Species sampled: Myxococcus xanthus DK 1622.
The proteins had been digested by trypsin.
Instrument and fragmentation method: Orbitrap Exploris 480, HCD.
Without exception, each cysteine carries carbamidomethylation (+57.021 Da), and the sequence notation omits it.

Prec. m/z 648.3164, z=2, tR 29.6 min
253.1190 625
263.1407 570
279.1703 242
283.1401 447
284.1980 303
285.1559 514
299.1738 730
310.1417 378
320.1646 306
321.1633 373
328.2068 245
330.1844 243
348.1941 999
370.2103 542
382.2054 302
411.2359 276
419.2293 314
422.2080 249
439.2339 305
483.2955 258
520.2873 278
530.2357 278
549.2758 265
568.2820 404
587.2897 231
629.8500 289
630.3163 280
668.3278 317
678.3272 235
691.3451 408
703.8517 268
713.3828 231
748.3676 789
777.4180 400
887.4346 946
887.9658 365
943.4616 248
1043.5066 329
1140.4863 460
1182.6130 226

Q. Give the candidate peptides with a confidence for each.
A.
- SLFAEGPQGVGAY [99%]

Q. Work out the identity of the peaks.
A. 253.1190: y2; 283.1401: int(GPQ); 285.1559: int(QGV); 310.1417: y3; 330.1844: b3-H2O; 348.1941: b3; 419.2293: b4; 439.2339: int(PQGVG); 587.2897: b6-H2O; 691.3451: y7; 748.3676: y8; 887.4346: b9

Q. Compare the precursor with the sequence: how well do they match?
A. The computed m/z is 648.3170; the error is therefore -0.9 ppm.

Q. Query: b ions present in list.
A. b3, b4 and b9.

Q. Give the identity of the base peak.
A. m/z 348.1941 = b3; the first 3 residues (SLF), charge 1+.